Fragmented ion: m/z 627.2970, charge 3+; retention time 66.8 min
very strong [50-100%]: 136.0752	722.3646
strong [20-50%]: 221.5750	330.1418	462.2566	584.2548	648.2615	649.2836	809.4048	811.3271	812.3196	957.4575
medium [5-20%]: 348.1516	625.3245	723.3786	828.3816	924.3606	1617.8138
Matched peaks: 462.2566 [y4], 625.3245 [y5], 722.3646 [y6], 809.4048 [y7], 648.2615 [b5], 811.3271 [b6], 136.0752 [Imm-Y]
Shortlist:
* KNEEM[Oxidation]YLFSPYSVEK [strong]
PTMs: oxidation on M5
Chemical formula: C85H126N18O28S
Monoisotopic mass: 1878.8710 Da
Share of listed intensity explained: 58%
Bond coverage: 6 of 14
Taxon: Streptococcus pneumoniae
Observed mass: 1878.869 Da

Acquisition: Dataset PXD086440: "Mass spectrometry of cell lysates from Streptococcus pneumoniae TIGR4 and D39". Species listed for the study: Streptococcus pneumoniae TIGR4 and Streptococcus pneumoniae D39. Sample conditions: strain: TIGR4; genotype: wild type; material: cell lysate; extract: size-exclusion fractions 4-5, >10 kDa, SDS-PAGE band. The digesting enzyme was trypsin. MS/MS acquired on Q Exactive HF.